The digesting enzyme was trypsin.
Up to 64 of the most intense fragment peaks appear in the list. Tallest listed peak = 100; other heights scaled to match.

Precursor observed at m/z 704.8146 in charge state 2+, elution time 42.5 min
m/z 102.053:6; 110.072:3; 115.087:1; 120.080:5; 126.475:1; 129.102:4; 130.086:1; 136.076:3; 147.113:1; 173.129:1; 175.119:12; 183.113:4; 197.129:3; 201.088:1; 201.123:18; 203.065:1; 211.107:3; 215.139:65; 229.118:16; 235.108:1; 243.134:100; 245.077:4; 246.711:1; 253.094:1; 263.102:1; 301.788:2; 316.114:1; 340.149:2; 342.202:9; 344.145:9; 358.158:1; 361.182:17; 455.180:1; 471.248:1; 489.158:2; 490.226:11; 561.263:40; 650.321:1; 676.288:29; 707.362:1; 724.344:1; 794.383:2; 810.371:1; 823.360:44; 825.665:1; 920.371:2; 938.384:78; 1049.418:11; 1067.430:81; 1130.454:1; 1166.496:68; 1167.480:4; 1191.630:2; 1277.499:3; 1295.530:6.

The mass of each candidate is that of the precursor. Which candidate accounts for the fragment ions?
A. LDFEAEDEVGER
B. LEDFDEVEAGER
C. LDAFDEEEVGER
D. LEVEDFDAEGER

Answer: D, LEVEDFDAEGER.

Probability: 0.99
Explained peaks:
175.12 → y1
361.18 → y3
490.23 → y4
561.26 → y5
676.29 → y6
823.36 → y7
938.38 → y8
1067.43 → y9
1166.50 → y10
1295.53 → y11
243.13 → b2
342.20 → b3
471.25 → b4
920.37 → y8-18
1049.42 → y9-18
215.14 → a2
201.09 → int(AE)
201.12 → int(EV-28)
211.11 → int(EV-18)
229.12 → int(EV)
235.11 → int(DF-28)
245.08 → int(ED)
263.10 → int(DF)
316.11 → int(DAE)
340.15 → int(EVE-18)
344.15 → int(VED)
358.16 → int(EVE)
120.08 → immonium F